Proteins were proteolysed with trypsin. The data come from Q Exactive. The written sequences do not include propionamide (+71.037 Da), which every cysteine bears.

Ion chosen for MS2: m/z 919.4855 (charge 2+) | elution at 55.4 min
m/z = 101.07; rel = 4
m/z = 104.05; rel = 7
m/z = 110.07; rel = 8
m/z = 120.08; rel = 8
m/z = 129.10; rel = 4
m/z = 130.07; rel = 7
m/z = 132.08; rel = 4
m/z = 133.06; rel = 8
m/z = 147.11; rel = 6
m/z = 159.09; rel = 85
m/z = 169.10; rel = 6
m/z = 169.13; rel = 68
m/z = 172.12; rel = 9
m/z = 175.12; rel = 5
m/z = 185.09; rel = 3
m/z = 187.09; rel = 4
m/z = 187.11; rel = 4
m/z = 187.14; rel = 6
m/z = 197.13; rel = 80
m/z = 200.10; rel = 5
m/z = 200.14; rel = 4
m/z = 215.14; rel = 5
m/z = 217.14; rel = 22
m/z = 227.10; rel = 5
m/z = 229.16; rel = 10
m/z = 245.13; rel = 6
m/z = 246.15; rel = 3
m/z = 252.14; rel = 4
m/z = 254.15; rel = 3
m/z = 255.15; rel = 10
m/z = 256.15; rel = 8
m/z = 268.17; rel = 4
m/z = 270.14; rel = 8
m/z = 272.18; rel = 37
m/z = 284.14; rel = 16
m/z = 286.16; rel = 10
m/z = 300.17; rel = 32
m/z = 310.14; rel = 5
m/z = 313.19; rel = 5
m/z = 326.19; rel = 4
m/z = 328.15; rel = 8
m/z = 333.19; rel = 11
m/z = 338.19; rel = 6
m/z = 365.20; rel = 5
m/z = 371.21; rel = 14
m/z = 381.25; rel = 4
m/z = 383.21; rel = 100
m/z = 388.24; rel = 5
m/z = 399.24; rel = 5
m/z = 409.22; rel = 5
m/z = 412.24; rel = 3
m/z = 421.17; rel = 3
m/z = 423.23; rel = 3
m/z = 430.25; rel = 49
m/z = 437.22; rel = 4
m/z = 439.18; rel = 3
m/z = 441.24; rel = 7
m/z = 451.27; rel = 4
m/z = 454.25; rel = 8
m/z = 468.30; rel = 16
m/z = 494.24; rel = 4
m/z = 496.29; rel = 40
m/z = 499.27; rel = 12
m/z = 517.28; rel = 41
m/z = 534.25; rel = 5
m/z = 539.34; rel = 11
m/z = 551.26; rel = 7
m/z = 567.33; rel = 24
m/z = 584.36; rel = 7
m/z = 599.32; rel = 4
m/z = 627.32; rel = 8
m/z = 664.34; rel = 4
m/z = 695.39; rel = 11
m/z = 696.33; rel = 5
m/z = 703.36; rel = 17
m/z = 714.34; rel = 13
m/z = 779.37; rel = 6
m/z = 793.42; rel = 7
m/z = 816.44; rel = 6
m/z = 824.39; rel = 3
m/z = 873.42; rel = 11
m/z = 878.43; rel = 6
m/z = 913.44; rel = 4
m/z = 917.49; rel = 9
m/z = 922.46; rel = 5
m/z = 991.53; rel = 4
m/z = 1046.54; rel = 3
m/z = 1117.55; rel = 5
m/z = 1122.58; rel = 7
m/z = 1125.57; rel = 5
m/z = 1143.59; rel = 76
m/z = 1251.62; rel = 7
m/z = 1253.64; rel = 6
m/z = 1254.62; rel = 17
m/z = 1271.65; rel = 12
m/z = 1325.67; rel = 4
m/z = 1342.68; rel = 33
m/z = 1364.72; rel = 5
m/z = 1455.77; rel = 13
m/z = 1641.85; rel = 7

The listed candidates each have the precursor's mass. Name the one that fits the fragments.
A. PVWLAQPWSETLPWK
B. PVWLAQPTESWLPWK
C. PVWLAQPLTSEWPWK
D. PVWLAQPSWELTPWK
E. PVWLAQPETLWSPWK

Chosen: E (PVWLAQPETLWSPWK).

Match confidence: secure
What each peak is:
- 101.07: imm(Q)
- 129.10: y1-H2O
- 147.11: y1
- 159.09: imm(W)
- 169.13: a2
- 185.09: int(SP)
- 187.14: int(TL-CO)
- 197.13: b2
- 200.10: int(AQ)
- 215.14: int(TL)
- 227.10: int(PE)
- 256.15: int(PW-CO)
- 272.18: int(WL-CO)
- 284.14: int(PW)
- 286.16: int(VW)
- 300.17: int(WL)
- 310.14: int(PET-H2O)
- 313.19: int(LAQ)
- 328.15: int(PET)
- 333.19: y2
- 365.20: b3-H2O
- 383.21: b3
- 399.24: int(VWL)
- 412.24: y3-H2O
- 430.25: y3
- 441.24: int(PETL)
- 468.30: a4
- 496.29: b4
- 499.27: y4-H2O
- 517.28: y4
- 539.34: a5
- 567.33: b5
- 627.32: y10-H2O++
- 695.39: b6
- 703.36: y5
- 714.34: int(PETLWS)
- 816.44: y6
- 917.49: y7
- 1046.54: y8
- 1125.57: y9-H2O
- 1143.59: y9
- 1253.64: y10-H2O
- 1254.62: y10-NH3
- 1271.65: y10
- 1325.67: y11-NH3
- 1342.68: y11
- 1455.77: y12
- 1641.85: y13